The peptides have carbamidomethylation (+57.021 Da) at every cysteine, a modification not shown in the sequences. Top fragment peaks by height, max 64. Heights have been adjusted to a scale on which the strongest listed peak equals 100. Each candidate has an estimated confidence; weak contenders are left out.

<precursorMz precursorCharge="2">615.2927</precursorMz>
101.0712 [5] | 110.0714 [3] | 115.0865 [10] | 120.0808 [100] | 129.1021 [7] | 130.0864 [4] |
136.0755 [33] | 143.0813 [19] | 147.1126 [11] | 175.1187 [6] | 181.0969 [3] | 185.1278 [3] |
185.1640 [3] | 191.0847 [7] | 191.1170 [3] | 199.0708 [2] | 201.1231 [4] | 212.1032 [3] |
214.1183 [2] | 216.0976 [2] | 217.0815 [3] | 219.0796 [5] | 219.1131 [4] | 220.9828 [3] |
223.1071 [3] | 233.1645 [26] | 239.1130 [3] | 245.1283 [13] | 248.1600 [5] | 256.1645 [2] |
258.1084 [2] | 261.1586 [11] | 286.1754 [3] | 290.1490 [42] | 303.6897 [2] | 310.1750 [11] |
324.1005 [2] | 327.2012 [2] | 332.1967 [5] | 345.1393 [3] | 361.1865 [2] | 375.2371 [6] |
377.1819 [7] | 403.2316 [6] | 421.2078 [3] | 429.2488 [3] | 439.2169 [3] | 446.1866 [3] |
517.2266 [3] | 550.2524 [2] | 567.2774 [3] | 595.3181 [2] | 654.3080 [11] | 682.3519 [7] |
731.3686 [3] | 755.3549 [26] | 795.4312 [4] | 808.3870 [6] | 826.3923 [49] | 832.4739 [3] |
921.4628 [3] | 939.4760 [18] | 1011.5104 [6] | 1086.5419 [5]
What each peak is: y1 = 175.1187, y5 = 595.3181, y6 = 682.3519, y7 = 795.4312, y9 = 1011.5104, b2 = 219.0796, a2 = 191.0847, Y immonium = 136.0755
Proposed sequence: SMSELSTGYVR
Estimated probability: 90%
Alternative assignments: nothing close
Mods: none
Precursor mass error: -4.0 ppm
Bond coverage: 5 of 10

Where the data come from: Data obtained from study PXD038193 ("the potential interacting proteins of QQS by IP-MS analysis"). Sample origin: Arabidopsis thaliana. Conditions of this sample: material: anthers; time: flower stage 12-15; genotype: wild type; extract: anti-FLAG immunoprecipitation. Digest: trypsin. Fragmentation by HCD; spectra measured on LTQ.